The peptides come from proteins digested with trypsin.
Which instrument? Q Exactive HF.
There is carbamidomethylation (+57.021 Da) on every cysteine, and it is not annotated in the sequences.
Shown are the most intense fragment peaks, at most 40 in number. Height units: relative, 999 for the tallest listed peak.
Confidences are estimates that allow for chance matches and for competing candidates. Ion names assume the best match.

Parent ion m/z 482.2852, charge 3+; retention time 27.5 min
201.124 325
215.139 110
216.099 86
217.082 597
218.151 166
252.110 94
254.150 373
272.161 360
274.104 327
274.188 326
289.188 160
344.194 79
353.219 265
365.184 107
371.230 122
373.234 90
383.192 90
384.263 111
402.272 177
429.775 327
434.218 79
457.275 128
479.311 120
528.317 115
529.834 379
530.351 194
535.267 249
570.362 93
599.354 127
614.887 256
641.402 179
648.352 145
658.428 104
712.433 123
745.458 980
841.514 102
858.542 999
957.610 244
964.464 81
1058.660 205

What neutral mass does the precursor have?
A neutral mass of 1443.834 Da follows from (m/z − 1.00728) × 3.

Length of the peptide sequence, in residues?
Its length is 14 residues.

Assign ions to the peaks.
218.151 is y2, 289.188 is y3, 402.272 is y4, 658.428 is y6, 745.458 is y7, 373.234 is y7(2+), 858.542 is y8, 429.775 is y8(2+), 957.610 is y9, 479.311 is y9(2+), 1058.660 is y10, 529.834 is y10(2+), 614.887 is y12(2+), 217.082 is b2, 274.104 is b3, 201.124 is y2-17, 272.161 is y3-17, 384.263 is y4-18, 641.402 is y6-17, 841.514 is y8-17, 215.139 is int IT, 216.099 is int SQ, 344.194 is int SQK, 371.230 is int GITV, 457.275 is int LSQK

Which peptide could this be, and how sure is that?
SEGITVLSQKLAAK
Estimated probability: 0.99
Runners-up: none close

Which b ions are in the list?
b2 and b3.